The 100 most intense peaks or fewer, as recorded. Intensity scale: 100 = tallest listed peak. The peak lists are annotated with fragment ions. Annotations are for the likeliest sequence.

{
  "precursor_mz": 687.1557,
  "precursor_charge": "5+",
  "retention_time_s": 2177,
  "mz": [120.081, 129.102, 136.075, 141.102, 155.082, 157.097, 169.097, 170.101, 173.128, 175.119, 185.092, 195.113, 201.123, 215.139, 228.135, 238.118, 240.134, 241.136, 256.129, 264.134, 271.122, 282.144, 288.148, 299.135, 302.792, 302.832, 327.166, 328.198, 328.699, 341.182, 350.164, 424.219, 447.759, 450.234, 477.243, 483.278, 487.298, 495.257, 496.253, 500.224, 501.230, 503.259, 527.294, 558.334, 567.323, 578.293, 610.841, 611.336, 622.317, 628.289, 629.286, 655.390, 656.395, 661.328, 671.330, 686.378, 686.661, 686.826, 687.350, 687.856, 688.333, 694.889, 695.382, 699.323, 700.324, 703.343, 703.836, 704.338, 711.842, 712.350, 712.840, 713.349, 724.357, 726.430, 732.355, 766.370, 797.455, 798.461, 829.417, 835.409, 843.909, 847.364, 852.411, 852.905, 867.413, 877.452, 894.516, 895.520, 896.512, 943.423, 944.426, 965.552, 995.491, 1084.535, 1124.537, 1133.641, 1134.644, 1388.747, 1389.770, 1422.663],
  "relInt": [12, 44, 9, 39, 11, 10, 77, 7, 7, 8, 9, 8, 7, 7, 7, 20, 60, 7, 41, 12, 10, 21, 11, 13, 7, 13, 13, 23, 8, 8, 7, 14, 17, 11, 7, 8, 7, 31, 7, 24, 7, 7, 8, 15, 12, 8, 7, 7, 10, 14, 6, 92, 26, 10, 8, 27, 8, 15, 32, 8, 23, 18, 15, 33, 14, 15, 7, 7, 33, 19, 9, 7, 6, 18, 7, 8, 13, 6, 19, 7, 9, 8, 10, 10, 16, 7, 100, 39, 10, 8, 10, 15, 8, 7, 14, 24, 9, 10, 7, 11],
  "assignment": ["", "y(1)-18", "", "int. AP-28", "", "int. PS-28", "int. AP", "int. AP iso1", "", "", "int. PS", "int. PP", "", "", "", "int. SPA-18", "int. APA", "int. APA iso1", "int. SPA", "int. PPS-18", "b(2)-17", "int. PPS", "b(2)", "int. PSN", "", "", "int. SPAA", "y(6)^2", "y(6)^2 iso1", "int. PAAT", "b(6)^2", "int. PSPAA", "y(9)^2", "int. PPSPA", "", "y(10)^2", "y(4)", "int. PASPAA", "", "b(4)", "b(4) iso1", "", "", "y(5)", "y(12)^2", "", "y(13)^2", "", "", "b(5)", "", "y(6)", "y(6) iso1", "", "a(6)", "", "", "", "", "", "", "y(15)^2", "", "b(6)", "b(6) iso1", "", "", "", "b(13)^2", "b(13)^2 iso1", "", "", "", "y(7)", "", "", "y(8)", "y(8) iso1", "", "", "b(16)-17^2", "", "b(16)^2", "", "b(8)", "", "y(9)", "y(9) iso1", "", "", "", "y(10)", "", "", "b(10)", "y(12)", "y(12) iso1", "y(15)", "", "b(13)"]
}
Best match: MRPDQAPAKEPSNPPSPAATPASPAAPAAPASRPK - 0.99
Modified residues: none; Chemical formula: C148H239N45O47S; Precursor error: +0.2 ppm; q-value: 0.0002; Source protein: Probable RNA-binding protein sce3 (ALT_3464, A0AAN4T9I1); Measured neutral mass: 3430.742 Da; Order taken from the database: M1-R2, P3-D4, P7-A8, K9-E10, P11-N13, P14-S16, P17-T20, P21-A22, P24-A25, S32-K35

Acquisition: Sample details: material: conidial surface peptides (trypsin shaving); medium: potato dextrose agar. Digestion was done with trypsin. The measurements were made on Q Exactive HF.